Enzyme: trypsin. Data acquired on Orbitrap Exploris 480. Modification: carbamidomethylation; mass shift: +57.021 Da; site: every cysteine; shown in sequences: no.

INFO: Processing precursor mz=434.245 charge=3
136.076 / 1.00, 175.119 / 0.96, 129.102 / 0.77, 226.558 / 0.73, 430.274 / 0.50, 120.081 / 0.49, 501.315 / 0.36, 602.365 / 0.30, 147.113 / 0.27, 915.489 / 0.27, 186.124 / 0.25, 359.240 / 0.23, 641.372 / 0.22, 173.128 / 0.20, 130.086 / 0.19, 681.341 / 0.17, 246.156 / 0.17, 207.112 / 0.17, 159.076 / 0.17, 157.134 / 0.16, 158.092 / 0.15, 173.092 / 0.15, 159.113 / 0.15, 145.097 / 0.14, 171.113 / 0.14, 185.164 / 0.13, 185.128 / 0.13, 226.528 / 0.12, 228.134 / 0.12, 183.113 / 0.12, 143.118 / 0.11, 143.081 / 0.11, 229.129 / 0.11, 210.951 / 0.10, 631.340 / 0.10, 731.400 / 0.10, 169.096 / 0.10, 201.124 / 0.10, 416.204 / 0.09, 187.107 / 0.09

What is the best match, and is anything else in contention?
VGKTPSETAALAR
Confidence: 0.99

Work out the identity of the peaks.
129.10 -> a(2); 158.09 -> y(1)-17; 175.12 -> y(1); 229.13 -> y(2)-17; 246.16 -> y(2); 359.24 -> y(3); 430.27 -> y(4); 501.32 -> y(5); 602.37 -> y(6); 731.40 -> y(7); 915.49 -> y(9)